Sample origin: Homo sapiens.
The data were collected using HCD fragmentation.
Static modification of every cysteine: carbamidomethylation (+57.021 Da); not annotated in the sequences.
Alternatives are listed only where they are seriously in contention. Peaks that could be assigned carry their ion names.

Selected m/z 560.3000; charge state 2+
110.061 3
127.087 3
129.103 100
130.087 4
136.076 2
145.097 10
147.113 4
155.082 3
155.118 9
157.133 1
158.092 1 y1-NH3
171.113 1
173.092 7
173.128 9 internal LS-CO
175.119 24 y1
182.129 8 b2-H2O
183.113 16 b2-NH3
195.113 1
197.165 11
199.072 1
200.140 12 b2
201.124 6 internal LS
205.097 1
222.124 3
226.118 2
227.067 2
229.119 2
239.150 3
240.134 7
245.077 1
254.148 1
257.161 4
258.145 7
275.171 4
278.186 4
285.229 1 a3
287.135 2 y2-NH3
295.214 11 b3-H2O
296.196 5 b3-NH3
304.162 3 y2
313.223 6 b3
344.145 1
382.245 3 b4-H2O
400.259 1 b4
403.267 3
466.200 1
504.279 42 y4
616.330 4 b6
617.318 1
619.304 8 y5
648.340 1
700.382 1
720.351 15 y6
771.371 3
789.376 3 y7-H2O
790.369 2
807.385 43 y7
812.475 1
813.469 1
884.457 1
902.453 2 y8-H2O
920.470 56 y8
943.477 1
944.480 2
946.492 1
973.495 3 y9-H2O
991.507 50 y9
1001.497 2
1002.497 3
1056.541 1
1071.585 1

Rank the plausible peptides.
1. KALSTDSIER - 0.90

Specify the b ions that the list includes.
b2, b3, b4 and b6.

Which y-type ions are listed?
y1, y2, y4, y5, y6, y7, y8 and y9.

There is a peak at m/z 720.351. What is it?
What appears at m/z 720.351 is y6, namely the last 6 residues (TDSIER), charge 1+.

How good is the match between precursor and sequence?
Since the calculated m/z is 560.3039, the error works out to -6.9 ppm.